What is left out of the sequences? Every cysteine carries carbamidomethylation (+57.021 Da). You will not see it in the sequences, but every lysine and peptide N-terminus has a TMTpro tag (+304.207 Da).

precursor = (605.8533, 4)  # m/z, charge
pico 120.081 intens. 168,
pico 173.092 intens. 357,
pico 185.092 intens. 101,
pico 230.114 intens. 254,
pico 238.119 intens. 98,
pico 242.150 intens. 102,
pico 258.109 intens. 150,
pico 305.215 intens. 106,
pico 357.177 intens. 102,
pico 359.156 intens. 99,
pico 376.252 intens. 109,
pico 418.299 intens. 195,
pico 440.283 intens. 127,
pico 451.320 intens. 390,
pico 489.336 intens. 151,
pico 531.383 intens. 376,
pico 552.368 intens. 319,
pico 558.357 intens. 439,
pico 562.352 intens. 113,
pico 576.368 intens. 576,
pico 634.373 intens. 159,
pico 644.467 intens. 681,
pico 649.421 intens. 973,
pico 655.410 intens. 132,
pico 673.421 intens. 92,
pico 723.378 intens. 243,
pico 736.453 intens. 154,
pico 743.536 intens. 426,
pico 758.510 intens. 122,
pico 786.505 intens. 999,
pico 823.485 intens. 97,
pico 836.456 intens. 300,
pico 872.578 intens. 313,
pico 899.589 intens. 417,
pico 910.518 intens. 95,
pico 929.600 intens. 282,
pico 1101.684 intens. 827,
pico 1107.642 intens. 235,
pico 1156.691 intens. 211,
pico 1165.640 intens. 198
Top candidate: ALSPLLQEVPSASSSPTK, 99%
Modified residues: only the fixed ones | Explained intensity: 57% | Bonds covered: 14 of 17 | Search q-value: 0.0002 | From protein: Protocadherin 17 (Predicted) (Pcdh17, A6HU20) | Protein positions: 1024-1041 | Protein's organism: Rattus norvegicus | Residues whose order the peaks leave open: Q7-E8, P10-A12
Identified fragments: 185.092 int. SP, 230.114 int. QE-CO, 242.150 int. LQ, 258.109 int. QE, 305.215 intact tag, 357.177 int. QEV, 359.156 int. SSSP, 376.252 b1, 451.320 y1, 489.336 b2, 552.368 y2, 558.357 b3-H2O, 576.368 b3, 649.421 y3, 655.410 b4-H2O, 673.421 b4, 736.453 y4, 758.510 a5, 786.505 b5, 823.485 y5, 899.589 b6, 910.518 y6, 1156.691 b8, 1165.640 y9

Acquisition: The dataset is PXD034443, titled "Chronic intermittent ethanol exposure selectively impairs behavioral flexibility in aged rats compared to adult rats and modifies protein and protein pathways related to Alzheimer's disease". The biological material was derived from Rattus norvegicus. Recorded for this sample: material: hippocampus; time: young adult (8 weeks old at start); tmt mix: ethanol gavage and water gavage rats; fraction: 11. The digesting enzyme was trypsin. Source instrument: Q Exactive HF.